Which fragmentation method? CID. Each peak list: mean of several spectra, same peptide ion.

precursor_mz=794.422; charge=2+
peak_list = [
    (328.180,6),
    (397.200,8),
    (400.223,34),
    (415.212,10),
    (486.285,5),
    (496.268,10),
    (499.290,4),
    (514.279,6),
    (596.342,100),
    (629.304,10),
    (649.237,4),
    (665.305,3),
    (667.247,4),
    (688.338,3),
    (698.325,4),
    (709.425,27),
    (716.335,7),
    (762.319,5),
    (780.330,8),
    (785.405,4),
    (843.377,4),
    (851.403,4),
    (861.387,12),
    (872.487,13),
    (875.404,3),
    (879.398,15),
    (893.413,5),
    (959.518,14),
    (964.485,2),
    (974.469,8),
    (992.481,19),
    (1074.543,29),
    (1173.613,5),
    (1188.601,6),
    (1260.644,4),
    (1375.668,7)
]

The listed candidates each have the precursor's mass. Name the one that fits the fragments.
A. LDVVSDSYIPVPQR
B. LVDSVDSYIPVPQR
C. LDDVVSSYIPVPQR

The answer is B. Matched ions (b and y): 15 for A, 19 for B and 11 for C.

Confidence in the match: 99%
Assignments:
mz,ion
328.180,b3
397.200,b4-H2O
400.223,y3
415.212,b4
486.285,a5
496.268,b5-H2O
499.290,y4
514.279,b5
596.342,y5
629.304,b6
688.338,y12^2
698.325,b7-H2O
709.425,y6
716.335,b7
785.405,precursor-H2O^2
851.403,a8
861.387,b8-H2O
872.487,y7
879.398,b8
959.518,y8
964.485,a9
974.469,b9-H2O
992.481,b9
1074.543,y9
1173.613,y10
1188.601,b11
1260.644,y11
1375.668,y12